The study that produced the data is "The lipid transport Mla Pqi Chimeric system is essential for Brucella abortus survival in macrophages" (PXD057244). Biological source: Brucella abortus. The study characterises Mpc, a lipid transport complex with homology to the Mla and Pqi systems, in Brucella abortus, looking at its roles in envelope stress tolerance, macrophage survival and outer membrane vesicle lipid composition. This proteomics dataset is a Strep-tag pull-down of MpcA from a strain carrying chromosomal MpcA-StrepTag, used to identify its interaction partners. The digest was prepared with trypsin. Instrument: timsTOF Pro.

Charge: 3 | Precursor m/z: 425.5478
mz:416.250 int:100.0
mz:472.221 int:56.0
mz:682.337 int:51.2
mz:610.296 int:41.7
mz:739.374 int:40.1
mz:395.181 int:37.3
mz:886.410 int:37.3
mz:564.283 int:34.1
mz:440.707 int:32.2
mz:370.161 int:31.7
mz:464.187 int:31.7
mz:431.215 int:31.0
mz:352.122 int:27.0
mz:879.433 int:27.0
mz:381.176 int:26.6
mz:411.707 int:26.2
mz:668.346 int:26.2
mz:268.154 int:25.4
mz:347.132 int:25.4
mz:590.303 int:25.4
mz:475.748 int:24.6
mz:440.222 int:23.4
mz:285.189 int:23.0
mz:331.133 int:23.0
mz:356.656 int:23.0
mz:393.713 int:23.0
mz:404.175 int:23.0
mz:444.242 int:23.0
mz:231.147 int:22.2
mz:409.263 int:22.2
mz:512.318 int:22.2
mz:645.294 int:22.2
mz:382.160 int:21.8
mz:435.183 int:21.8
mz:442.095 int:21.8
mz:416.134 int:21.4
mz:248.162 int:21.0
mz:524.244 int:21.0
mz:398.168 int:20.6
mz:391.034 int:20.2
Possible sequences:
  FIAGM(+15.99)ADHPATK (99%)
Modifications: oxidation on M5
Chemical formula: C56H87N15O17S
Precursor error: +7.1 ppm
Cleavages seen: 7 of 11
Protein match: UPF0173 metal-dependent hydrolase BruAb2_0628 (BruAb2_0628, Q577Z5)
Residues: 212-223
Protein's organism: Brucella abortus
Order taken from the database: I2-A3, D7-H8, P9-A10, T11-K12
Peak labels:
| m/z | ion |
|---|---|
| 416.250 | y4+ |
| 472.221 | y9++ |
| 739.374 | y7+ |
| 886.410 | y8+ |
| 564.283 | y11++ |
| 879.433 | y9-CH4SO+ |
| 668.346 | y6+ |
| 268.154 | y5-H2O++ |
| 440.222 | y9-CH4SO++ |
| 248.162 | y2+ |